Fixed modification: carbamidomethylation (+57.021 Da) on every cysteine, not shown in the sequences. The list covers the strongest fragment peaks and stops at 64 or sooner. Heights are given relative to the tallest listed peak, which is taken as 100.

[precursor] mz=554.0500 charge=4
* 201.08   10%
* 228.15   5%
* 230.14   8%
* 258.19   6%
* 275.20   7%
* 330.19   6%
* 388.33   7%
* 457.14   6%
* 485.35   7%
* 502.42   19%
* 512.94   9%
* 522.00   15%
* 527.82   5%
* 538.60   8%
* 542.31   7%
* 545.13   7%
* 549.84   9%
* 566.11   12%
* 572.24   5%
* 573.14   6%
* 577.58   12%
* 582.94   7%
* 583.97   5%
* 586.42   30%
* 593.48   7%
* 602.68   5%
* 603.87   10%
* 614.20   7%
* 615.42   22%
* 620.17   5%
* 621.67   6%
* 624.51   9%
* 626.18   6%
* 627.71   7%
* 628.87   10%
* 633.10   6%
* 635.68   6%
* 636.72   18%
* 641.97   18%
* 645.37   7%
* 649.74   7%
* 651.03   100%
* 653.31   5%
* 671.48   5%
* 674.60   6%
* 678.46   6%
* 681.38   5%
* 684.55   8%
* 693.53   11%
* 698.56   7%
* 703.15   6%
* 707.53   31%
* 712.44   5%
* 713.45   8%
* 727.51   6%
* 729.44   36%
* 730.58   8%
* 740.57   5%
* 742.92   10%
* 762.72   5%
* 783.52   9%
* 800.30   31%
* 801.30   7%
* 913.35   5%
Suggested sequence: TQKKQVEEAEELANLNLQK - confident
Mods: none; Calculated mass: 2212.1699 Da; Error: +0.4 ppm; Matched intensity: 50%; Backbone bonds with an ion: 9 of 18; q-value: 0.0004; Stretches of unproven order: T1-Q2, K3-V6, E7-E11, Q18-K19
Peak labels:
mz,ion
275.20,y2
388.33,y3
502.42,y4
615.42,y5
729.44,y6
230.14,b2
713.45,b6
651.03,b11^2+
707.53,b12^2+
742.92,b13^2+
258.19,y2-NH3
712.44,y6-NH3
783.52,y7-NH3
641.97,b11-H2O^2+
330.19,a3
512.94,b9-H2O^2+ or y9-H2O^2+
522.00,y9^2+ or b9^2+
577.58,y10-H2O^2+ or b10-H2O^2+
549.84,parent-H2O^4+
730.58,y6 13C

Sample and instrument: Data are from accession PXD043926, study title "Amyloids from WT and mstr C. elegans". The sample comes from Caenorhabditis elegans. The study profiles the amyloid proteome of Caenorhabditis elegans, comparing wild-type (N2) worms with an mstr strain. Amyloids were enriched from young adult worms and analysed by bottom-up proteomics. Conditions of this sample: strain: N2; genotype: wild type; material: whole worms; time: young adult; extract: amyloid enrichment (water-recovered, NaCl-precipitated insoluble fraction). The enzyme used for digestion was trypsin. Fragmentation by HCD; spectra measured on Orbitrap Fusion Lumos. MS2 resolution: low (0.5 m/z tolerance).